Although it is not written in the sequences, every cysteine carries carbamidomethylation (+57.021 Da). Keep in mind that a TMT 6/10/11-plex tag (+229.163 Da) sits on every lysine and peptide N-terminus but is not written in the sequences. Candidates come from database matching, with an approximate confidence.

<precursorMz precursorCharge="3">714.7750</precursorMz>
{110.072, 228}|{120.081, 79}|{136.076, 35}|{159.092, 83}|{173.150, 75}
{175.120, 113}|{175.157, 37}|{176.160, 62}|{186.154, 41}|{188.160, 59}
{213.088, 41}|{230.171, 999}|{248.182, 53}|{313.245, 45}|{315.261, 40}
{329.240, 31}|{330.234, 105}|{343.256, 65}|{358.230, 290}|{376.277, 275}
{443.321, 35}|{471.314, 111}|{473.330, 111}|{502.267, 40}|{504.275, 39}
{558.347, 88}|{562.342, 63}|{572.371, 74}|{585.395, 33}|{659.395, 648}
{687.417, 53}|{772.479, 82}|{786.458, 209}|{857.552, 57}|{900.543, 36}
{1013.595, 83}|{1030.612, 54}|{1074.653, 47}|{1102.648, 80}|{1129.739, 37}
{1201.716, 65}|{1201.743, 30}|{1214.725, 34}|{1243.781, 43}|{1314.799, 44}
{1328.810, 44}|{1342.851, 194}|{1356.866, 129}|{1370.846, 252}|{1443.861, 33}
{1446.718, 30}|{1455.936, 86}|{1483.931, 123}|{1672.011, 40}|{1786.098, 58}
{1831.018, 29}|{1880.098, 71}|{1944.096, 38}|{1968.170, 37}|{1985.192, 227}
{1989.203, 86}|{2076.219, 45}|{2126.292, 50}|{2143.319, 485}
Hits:
- QLSLDINKLPGEK (confidence 99%)
Formula: C88[13C]12H171N20[15N]3O27
Calculated monoisotopic mass: 2141.3028 Da
Precursor mass error: +0.2 ppm
Bond coverage: 10 of 12
Measured neutral mass: 2141.303 Da
Assigned peaks: 230.17 (intact tag); 330.23 (a1); 358.23 (b1); 376.28 (y1); 443.32 (a2); 471.31 (b2); 558.35 (b3); 562.34 (y3); 585.40 (int INK); 659.40 (y4); 772.48 (y5); 786.46 (b5); 1013.60 (b7); 1129.74 (y6); 1243.78 (y7); 1342.85 (a8); 1356.87 (y8); 1370.85 (b8); 1455.94 (a9); 1483.93 (b9); 1672.01 (y11)

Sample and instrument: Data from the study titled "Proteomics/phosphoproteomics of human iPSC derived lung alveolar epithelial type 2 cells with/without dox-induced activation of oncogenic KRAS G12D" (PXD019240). Sample origin: Homo sapiens. Recorded for this sample: strain: iPSC line with NKX2-1 GFP and SFTPC tdTomato reporters; material: iPSC-derived alveolar epithelial type 2 cells; genotype: doxycycline-inducible KRAS G12D in AAVS1; extract: whole proteome; tmt mix: doxycycline vs vehicle. Digested with trypsin. Measurements were performed with Q Exactive HF-X as the instrument. Charge deconvolution was applied to those fragments whose charge was readable.